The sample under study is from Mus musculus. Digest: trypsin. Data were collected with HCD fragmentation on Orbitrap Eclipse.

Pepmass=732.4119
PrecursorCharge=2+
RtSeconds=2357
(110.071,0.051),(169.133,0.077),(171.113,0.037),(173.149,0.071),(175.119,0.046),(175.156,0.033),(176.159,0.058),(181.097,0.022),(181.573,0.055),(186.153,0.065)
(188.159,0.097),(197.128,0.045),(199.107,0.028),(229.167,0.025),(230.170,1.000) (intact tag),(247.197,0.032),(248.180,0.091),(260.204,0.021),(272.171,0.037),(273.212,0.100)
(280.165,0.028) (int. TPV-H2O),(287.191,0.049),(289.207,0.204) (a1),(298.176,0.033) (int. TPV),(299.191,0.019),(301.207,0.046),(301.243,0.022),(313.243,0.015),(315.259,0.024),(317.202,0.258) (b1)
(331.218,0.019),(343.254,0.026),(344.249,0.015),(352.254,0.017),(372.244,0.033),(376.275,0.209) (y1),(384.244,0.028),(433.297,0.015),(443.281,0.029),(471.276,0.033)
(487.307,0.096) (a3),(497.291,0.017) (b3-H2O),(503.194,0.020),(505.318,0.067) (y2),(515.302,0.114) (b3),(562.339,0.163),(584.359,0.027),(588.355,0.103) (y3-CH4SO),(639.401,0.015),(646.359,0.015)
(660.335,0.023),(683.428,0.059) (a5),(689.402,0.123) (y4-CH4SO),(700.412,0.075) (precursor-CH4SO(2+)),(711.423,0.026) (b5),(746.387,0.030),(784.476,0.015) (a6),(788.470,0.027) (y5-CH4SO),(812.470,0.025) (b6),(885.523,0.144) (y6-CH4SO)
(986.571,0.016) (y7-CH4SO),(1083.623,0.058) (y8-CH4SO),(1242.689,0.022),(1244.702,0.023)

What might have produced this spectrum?
[TMT6plex]-SPTPVTM[Oxidation]EK[TMT6plex]
Confidence: very high, 99%
Not ruled out: -

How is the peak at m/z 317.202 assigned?
Ion b1 is the peak at m/z 317.202: the first residue (S), charge 1+.

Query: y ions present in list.
y1 and y2.

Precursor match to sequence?
Calculated m/z 732.4126 implies an error of -1.0 ppm.

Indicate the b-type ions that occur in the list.
b1, b3, b5 and b6.